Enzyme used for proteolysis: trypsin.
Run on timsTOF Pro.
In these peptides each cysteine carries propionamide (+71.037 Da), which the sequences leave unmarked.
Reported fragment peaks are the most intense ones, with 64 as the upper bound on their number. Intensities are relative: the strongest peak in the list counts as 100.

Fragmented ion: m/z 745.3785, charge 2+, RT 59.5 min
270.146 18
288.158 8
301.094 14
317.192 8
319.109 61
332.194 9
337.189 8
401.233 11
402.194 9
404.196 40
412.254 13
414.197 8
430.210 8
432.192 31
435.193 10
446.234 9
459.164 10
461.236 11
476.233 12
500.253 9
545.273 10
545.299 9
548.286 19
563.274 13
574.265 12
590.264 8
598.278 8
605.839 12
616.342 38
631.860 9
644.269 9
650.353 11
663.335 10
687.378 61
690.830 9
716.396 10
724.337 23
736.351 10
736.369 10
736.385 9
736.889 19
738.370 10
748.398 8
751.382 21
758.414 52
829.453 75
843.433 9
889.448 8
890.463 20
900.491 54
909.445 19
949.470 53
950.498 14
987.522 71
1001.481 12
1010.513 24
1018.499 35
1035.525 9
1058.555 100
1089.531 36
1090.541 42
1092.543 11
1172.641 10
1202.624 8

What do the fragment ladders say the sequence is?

For the precursor at m/z 745.3785 in charge state 2+, the neutral mass is 1488.742 Da.

y ions in order from the C-terminus, measured from water plus a proton (19.018):
y(n) 317.192: +298.174 = residues left unassigned
y(n) 446.234: +129.042 = E
y(n) 545.299: +99.065 = V
y(n) 616.342: +71.043 = A
y(n) 687.378: +71.036 = A
y(n) 758.414: +71.036 = A
y(n) 829.453: +71.039 = A
y(n) 900.491: +71.038 = A
y(n) 987.522: +87.031 = S
y(n) 1058.555: +71.033 = A
Taking the last y ion from MH+ leaves 431.19 = residues left unassigned

The b ions, taken from the N-terminus, build up from a proton (1.007):
b(n) 319.109: +318.102 = residues left unassigned
b(n) 432.192: +113.083 = L/I
b(n) 590.264: +158.072 = possibly A + S, or G + T

Sequence with mass gaps: [318.102]LASAAAAAVE[298.174]. Mass does not tell L from I, so L stands for either.

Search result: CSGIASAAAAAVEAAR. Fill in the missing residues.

Gap 318.102 -> C[Propionamide]SG (318.100)
Gap 298.174 -> AAR (298.175)
Total: 1488.735 Da calculated, 1488.742 Da from the precursor.

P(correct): 99%
Fragment matches:
mz,ion
301.094,b_3-H2O
317.192,y_3
319.109,b_3
404.196,a_4
432.192,b_4
446.234,y_4
545.299,y_5
590.264,b_6
605.839,y_14-H2O^2
616.342,y_6
687.378,y_7
736.369,parent-H2O^2
758.414,y_8
829.453,y_9
900.491,y_10
987.522,y_11
1058.555,y_12